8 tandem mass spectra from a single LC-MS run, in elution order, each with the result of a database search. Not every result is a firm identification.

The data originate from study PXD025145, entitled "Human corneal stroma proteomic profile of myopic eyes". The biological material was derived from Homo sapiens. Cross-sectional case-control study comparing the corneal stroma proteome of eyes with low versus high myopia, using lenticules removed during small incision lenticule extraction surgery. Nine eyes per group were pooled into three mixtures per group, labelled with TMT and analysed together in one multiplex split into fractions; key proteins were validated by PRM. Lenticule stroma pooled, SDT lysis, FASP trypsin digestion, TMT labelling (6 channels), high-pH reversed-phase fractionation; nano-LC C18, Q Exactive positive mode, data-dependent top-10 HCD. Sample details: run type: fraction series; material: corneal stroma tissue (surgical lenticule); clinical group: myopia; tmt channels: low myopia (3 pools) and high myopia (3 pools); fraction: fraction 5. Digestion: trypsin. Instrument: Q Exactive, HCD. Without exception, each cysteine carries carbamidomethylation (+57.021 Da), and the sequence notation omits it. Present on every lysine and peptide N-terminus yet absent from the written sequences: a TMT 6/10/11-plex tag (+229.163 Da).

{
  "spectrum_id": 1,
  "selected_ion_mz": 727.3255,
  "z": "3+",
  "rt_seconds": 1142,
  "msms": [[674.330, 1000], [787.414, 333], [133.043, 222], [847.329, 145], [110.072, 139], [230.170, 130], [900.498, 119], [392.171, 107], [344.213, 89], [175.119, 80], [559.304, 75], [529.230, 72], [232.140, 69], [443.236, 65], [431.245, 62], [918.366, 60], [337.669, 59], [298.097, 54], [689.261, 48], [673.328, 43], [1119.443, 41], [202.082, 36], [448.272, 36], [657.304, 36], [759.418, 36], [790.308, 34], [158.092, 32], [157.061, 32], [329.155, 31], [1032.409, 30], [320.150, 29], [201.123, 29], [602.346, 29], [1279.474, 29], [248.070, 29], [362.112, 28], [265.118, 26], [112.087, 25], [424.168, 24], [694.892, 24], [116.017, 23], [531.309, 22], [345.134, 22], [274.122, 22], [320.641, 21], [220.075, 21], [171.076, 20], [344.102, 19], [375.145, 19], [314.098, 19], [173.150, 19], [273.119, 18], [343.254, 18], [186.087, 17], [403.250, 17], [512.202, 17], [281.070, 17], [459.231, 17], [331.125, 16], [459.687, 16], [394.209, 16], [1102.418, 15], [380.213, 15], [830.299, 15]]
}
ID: NSQDIICSNAGTCHCGR picked at isotope +1 (confident, 99%)
Calculated mass: 2177.9567 Da | Matched intensity: 86% | Protein's organism: Homo sapiens
Assigned peaks: 175.119 [y1] | 232.140 [y2] | 392.171 [y3] | 529.230 [y4] | 265.118 [y4^2] | 689.261 [y5] | 345.134 [y5^2] | 790.308 [y6] | 847.329 [y7] | 424.168 [y7^2] | 918.366 [y8] | 459.687 [y8^2] | 1032.409 [y9] | 1119.443 [y10] | 1279.474 [y11] | 344.213 [b1] | 431.245 [b2] | 559.304 [b3] | 674.330 [b4] | 787.414 [b5] | 900.498 [b6] | 158.092 [y1-17] | 375.145 [y3-17] | 512.202 [y4-17] | 830.299 [y7-17] | 1102.418 [y10-17] | 657.304 [b4-17] | 403.250 [a2] | 531.309 [a3] | 759.418 [a5] | 186.087 [internal NA] | 202.082 [internal SN] | 220.075 [internal CS-28] | 248.070 [internal CS] | 273.119 [internal SNA] | 274.122 [internal IC] | 298.097 [internal CH] | 331.125 [internal SQD] | 344.102 [internal CSN-18] | 362.112 [internal CSN] | 110.072 [immonium H] | 112.087 [immonium R-17] | 133.043 [immonium C(cam)] | 230.170 [tag ion]

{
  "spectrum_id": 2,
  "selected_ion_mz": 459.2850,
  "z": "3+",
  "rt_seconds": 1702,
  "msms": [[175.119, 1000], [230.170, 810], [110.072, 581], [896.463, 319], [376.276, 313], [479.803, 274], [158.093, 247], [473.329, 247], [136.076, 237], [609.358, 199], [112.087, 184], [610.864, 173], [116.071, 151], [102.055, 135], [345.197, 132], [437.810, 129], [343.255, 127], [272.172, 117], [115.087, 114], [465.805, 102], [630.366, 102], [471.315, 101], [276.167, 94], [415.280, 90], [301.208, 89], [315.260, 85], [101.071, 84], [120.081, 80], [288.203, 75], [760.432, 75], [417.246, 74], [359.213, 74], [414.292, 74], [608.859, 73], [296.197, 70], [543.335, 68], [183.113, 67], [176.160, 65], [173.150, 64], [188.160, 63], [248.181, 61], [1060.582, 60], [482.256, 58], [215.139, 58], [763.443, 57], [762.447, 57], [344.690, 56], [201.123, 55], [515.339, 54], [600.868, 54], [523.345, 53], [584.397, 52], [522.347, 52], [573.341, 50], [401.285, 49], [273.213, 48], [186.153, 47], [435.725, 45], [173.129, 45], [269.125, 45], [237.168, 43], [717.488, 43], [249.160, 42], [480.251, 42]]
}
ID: LKEEIER picked at isotope +1 (probable, 85%)
Calculated mass: 1373.8284 Da | Matched intensity: 37%
Assigned peaks: 175.119 [y1] | 417.246 [y3] | 343.255 [b1] | 415.280 [b3^2] | 479.803 [b4^2] | 600.868 [b6^2] | 158.093 [y1-17] | 315.260 [a1] | 102.055 [immonium E] | 112.087 [immonium R-17] | 230.170 [tag ion]

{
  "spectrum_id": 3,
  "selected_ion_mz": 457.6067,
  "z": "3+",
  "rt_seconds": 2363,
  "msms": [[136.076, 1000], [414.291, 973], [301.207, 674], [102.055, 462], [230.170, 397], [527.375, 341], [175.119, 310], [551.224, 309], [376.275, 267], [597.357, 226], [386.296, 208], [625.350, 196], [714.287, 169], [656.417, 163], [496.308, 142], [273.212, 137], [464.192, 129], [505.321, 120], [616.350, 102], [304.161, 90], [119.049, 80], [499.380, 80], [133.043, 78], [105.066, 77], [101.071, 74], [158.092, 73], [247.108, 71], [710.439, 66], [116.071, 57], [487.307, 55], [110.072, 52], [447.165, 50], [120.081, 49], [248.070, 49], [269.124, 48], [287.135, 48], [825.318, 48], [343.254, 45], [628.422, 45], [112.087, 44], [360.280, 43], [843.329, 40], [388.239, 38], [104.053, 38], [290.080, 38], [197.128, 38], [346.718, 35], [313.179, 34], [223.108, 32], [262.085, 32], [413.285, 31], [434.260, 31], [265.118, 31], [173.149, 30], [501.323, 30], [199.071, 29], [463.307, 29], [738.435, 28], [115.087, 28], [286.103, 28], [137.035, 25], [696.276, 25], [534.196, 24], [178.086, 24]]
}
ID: LH[Oxidation]ELQEK (likely, 75%)
Assigned peaks: 376.275 [y1] | 505.321 [y2] | 343.254 [b1] | 496.308 [b2] | 625.350 [b3] | 313.179 [b3^2] | 738.435 [b4] | 487.307 [y2-18] | 616.350 [y3-17] | 597.357 [a3] | 710.439 [a4] | 101.071 [immonium Q] | 102.055 [immonium E] | 110.072 [immonium H] | 230.170 [tag ion]

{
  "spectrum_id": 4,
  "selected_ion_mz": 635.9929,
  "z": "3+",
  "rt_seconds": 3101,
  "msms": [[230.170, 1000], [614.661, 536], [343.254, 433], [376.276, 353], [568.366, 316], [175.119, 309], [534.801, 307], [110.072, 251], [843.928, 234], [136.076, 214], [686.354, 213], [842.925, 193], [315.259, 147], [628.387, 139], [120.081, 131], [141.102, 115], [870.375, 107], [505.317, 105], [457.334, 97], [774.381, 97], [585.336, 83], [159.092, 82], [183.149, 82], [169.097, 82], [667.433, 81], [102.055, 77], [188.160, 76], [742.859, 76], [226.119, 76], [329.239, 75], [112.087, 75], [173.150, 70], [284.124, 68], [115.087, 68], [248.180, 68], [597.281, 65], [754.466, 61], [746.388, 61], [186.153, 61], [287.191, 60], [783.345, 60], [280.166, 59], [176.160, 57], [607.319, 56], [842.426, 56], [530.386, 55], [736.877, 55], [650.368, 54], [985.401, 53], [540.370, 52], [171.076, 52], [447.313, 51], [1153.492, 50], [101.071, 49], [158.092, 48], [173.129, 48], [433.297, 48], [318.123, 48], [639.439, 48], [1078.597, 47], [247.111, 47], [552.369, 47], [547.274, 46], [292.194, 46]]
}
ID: unassigned

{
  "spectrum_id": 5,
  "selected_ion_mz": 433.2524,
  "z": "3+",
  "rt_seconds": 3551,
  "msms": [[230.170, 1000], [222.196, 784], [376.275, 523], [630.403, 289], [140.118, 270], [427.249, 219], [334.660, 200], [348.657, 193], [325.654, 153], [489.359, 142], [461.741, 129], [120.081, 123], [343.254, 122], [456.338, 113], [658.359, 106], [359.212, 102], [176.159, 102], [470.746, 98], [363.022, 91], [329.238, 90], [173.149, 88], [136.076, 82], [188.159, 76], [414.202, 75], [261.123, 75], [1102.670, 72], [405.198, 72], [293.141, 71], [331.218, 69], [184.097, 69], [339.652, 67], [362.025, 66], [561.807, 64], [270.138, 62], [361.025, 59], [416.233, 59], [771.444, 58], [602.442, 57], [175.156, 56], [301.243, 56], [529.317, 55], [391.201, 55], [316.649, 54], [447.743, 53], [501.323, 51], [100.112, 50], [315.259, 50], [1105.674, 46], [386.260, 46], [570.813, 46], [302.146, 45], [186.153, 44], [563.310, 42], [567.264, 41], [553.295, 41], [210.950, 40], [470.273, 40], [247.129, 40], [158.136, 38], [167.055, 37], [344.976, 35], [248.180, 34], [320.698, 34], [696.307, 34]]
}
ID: EGLELLK plus a calcium ion in place of two protons (+37.947 Da), site not determined (probable, 90%)
Assigned peaks: 376.275 [y1] | 489.359 [y2] | 602.442 [y3] | 470.273 [y6^2] | 359.212 [b1] | 416.233 [b2] | 529.317 [b3] | 696.307 [b4] | 331.218 [a1] | 501.323 [a3] | 427.249 [prec-18^3] | 230.170 [tag ion]

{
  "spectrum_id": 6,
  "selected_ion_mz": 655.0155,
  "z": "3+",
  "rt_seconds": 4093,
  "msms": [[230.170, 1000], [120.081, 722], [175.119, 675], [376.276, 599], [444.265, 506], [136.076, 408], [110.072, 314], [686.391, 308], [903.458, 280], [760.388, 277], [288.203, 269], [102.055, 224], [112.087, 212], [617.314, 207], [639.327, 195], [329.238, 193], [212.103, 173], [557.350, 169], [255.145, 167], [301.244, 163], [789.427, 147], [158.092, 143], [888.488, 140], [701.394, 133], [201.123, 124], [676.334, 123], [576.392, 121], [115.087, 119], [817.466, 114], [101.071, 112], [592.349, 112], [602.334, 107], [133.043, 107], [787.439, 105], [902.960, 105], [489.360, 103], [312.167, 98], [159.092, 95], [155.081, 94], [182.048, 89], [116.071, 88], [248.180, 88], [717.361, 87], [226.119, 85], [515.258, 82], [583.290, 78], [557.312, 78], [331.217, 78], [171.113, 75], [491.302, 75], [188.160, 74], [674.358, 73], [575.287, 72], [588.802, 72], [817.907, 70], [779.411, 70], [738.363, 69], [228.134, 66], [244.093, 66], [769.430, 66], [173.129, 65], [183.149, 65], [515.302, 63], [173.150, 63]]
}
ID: VDIETPNLEGTLTGPR with a sodium ion in place of a proton (+21.982 Da); the site is not settled (possible, 40%)
Assigned peaks: 175.119 [y1] | 701.394 [y7] | 588.802 [y11^2] | 639.327 [y12^2] | 760.388 [y14^2] | 817.907 [y15^2] | 329.238 [b1] | 444.265 [b2] | 557.350 [b3] | 686.391 [b4] | 787.439 [b5] | 158.092 [y1-17] | 255.145 [y2-17] | 312.167 [y3-17] | 769.430 [b5-18] | 301.244 [a1] | 102.055 [immonium E] | 112.087 [immonium R-17] | 230.170 [tag ion]

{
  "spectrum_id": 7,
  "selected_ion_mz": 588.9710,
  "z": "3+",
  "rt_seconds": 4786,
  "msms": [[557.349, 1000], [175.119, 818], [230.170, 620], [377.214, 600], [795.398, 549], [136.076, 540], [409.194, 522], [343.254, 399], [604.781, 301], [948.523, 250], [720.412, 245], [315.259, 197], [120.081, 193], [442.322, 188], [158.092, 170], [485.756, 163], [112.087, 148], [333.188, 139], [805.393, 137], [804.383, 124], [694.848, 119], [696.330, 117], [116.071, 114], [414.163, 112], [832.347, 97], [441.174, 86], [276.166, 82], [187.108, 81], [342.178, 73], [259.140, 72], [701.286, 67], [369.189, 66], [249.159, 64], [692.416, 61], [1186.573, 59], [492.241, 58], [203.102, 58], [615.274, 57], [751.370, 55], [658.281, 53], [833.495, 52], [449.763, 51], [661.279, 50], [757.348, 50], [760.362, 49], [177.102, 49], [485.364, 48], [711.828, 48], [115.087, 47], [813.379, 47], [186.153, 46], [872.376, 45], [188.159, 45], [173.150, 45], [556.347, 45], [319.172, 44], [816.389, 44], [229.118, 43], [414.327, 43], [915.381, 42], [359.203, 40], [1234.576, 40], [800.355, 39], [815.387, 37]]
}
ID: LVDYLDVGFDTTR with a sodium ion in place of a proton (+21.982 Da); the site is not settled (probable, 90%)
Protein's organism: Homo sapiens
Assigned peaks: 175.119 [y1] | 276.166 [y2] | 377.214 [y3] | 492.241 [y4] | 696.330 [y6] | 795.398 [y7] | 604.781 [y10^2] | 711.828 [y12^2] | 343.254 [b1] | 442.322 [b2] | 557.349 [b3] | 720.412 [b4] | 833.495 [b5] | 158.092 [y1-17] | 259.140 [y2-17] | 359.203 [y3-18] | 915.381 [y8-17] | 315.259 [a1] | 414.327 [a2] | 692.416 [a4] | 203.102 [internal TT] | 414.163 [internal YLD[Cation:Na]] | 441.174 [internal D[Cation:Na]VGF] | 112.087 [immonium R-17] | 120.081 [immonium F] | 136.076 [immonium Y] | 230.170 [tag ion]

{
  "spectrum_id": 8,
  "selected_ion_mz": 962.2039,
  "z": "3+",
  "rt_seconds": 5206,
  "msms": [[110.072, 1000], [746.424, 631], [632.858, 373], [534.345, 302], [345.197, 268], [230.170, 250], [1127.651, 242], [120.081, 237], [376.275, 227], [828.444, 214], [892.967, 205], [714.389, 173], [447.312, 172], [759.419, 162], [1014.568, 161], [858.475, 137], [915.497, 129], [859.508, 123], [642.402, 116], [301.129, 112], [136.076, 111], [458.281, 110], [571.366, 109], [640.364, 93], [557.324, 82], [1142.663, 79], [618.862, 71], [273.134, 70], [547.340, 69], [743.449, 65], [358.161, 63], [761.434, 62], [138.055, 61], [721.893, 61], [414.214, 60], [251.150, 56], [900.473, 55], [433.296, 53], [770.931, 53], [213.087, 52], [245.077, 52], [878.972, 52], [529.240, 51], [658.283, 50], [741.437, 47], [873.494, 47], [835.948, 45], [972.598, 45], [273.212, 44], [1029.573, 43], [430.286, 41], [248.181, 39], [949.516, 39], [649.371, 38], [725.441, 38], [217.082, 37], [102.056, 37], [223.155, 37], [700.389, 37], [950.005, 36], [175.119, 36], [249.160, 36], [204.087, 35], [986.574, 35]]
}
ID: no confident match